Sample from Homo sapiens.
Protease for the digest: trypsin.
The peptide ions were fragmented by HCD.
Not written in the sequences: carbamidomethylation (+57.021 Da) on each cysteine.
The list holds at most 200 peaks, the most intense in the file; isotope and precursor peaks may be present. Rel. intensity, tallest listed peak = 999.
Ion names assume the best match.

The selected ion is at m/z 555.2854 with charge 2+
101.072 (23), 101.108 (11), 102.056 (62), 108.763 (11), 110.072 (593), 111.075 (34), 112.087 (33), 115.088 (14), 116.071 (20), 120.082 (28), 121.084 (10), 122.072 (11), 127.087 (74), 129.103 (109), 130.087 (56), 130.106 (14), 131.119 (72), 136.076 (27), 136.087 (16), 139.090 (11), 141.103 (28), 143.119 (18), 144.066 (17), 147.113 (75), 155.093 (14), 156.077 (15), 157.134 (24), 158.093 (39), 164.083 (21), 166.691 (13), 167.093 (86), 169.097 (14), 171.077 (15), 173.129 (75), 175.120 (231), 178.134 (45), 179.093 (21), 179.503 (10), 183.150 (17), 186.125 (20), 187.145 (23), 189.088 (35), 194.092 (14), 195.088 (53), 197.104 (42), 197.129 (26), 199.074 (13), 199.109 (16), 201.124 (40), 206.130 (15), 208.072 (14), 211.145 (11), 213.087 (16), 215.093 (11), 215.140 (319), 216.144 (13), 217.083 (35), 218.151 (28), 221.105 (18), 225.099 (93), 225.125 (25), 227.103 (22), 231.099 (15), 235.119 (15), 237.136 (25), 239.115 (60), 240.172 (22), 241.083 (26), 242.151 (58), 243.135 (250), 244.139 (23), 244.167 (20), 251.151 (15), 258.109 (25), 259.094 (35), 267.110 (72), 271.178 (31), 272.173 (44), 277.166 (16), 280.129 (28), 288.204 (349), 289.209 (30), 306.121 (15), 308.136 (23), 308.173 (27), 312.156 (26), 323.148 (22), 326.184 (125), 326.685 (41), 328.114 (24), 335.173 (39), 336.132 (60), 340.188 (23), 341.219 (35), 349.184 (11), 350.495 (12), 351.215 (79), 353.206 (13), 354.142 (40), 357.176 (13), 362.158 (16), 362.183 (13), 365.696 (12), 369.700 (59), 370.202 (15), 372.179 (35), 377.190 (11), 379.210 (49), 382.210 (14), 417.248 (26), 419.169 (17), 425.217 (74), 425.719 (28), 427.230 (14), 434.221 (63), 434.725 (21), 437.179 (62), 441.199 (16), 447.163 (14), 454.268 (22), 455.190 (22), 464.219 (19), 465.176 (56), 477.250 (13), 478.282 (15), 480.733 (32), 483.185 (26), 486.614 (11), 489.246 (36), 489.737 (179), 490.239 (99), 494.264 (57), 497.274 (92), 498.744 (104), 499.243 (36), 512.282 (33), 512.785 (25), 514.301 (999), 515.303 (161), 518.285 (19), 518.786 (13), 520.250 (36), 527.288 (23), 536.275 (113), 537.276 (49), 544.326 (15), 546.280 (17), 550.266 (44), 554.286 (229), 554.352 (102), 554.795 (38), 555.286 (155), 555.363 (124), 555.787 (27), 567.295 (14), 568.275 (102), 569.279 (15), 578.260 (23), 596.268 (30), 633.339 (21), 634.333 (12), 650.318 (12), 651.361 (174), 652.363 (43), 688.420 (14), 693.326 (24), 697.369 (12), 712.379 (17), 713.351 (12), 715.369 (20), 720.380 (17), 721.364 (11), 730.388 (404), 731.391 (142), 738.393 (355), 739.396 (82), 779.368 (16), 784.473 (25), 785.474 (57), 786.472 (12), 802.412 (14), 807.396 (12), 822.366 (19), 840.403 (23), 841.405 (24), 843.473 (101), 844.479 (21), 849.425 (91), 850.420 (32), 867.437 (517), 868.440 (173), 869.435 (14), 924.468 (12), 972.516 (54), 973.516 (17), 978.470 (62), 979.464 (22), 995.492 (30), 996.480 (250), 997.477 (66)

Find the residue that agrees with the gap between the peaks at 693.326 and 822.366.
The gap equals 129.040 and corresponds to glutamate (E), which has a residue mass of 129.043.

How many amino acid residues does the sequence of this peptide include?
Residue count: 9.

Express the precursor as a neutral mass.
The calculation (m/z − 1.00728) × 2 returns 1108.556 Da.

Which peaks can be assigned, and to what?
175.120 [y1+], 288.204 [y2+], 417.248 [y3+], 514.301 [y4+], 651.361 [y5+], 326.184 [y5++], 738.393 [y6+], 369.700 [y6++], 867.437 [y7+], 434.221 [y7++], 996.480 [y8+], 498.744 [y8++], 243.135 [b2+], 372.179 [b3+], 596.268 [b5+], 693.326 [b6+], 822.366 [b7+], 158.093 [y1-NH3+], 271.178 [y2-NH3+], 497.274 [y4-NH3+], 634.333 [y5-NH3+], 720.380 [y6-H2O+], 721.364 [y6-NH3+], 849.425 [y7-H2O+], 425.217 [y7-H2O++], 978.470 [y8-H2O+], 489.737 [y8-H2O++], 225.125 [b2-H2O+], 441.199 [b4-H2O+], 578.260 [b5-H2O+], 215.140 [a2+], 568.275 [a5+], 546.280 [parent-H2O++], 555.286 [parent++], 189.088 [internal-ES-CO], 197.104 [internal-SH-CO], 199.074 [internal-ES-H2O], 199.109 [internal-PE-CO], 217.083 [internal-ES], 225.099 [internal-SH], 227.103 [internal-PE], 231.099 [internal-Q(deam)E-CO], 235.119 [internal-HP], 241.083 [internal-Q(deam)E-H2O], 259.094 [internal-Q(deam)E], 336.132 [internal-ESH-H2O], 340.188 [internal-PEL], 354.142 [internal-ESH], 477.250 [internal-HPEL], 483.185 [internal-Q(deam)ESH], 102.056 [E immonium], 110.072 [H immonium], 112.087 [R-NH3 immonium], 111.075 [H immonium isotope], 216.144 [a2+ isotope], 244.139 [b2+ isotope], 289.209 [y2+ isotope], 326.685 [y5++ isotope], 370.202 [y6++ isotope], 425.719 [y7-H2O++ isotope], 434.725 [y7++ isotope], 490.239 [y8-H2O++ isotope], 499.243 [y8++ isotope], 515.303 [y4+ isotope], 555.787 [parent++ isotope], 569.279 [a5+ isotope], 652.363 [y5+ isotope], 739.396 [y6+ isotope], 868.440 [y7+ isotope], 997.477 [y8+ isotope]

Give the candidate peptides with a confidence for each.
IQ(deam)ESHPELR
Match confidence: confident, 99%

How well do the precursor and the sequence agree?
+4.5 ppm, based on a calculated m/z of 555.2829.

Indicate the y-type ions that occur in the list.
y1, y2, y3, y4, y5, y6, y7 and y8.

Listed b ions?
b2, b3, b5, b6 and b7.

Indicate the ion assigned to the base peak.
It is y4+ at m/z 514.301: the last 4 residues (PELR), charge 1+.